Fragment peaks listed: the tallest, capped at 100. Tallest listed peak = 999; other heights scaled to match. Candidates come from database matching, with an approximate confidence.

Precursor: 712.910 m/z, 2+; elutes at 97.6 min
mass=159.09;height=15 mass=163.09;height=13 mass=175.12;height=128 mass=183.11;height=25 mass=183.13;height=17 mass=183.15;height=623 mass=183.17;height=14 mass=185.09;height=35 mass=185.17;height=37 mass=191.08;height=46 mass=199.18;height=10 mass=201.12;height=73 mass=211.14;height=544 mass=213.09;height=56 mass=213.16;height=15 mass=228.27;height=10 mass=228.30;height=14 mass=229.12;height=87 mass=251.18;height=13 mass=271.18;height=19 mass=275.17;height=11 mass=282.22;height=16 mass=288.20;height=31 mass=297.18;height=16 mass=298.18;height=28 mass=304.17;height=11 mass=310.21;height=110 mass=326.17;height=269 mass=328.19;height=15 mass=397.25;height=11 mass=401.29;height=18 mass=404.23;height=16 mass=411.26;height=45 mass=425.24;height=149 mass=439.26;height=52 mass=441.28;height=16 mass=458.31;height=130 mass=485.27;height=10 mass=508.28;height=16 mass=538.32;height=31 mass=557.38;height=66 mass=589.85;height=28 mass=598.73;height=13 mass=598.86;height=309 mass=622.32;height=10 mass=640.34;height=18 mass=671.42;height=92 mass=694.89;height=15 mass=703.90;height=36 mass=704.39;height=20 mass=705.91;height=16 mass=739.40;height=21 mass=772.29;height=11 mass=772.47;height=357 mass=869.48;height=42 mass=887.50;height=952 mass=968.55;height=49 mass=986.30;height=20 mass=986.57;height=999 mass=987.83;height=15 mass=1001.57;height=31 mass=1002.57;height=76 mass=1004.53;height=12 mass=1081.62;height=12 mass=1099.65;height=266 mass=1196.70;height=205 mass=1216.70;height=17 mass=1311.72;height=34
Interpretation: IDPLVDTNVGLIR
Certainty: near certain
Other candidates: none close
Elemental formula: C63H109N17O20; Calculated mass: 1423.8035 Da; Intensity explained: 91%; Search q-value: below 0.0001; Source protein: Carboxylic ester hydrolase (101737366, A0A8R1WMJ4); Species: Bombyx mori; Precursor neutral mass: 1423.805 Da; Residues the ladder does not order: none
Interpreted peaks:
175.12 → y(1)
288.20 → y(2)
401.29 → y(3)
458.31 → y(4)
557.38 → y(5)
671.42 → y(6)
772.47 → y(7)
887.50 → y(8)
986.57 → y(9)
1099.65 → y(10)
1196.70 → y(11)
598.86 → y(11)^2
1311.72 → y(12)
229.12 → b(2)
326.17 → b(3)
439.26 → b(4)
538.32 → b(5)
271.18 → y(2)-NH3
441.28 → y(4)-NH3
869.48 → y(8)-H2O
968.55 → y(9)-H2O
485.27 → y(9)-NH3^2
589.85 → y(11)-H2O^2
201.12 → a(2)
298.18 → a(3)
411.26 → a(4)
703.90 → parent-H2O^2
183.15 → internal PL-CO
185.09 → internal DP-CO
185.17 → internal LV-CO
211.14 → internal PL
213.09 → internal DP
213.16 → internal LV
310.21 → internal PLV
328.19 → internal LVD
425.24 → internal DPLV
640.34 → internal PLVDTN

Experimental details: Material from Bombyx mori was analysed. Conditions of this sample: material: whole animal; time: pupa, day 3 post-pupation; stage: pupa. Proteins were subjected to digestion with trypsin. Fragmentation was carried out by HCD, with Orbitrap Exploris 480 as the instrument.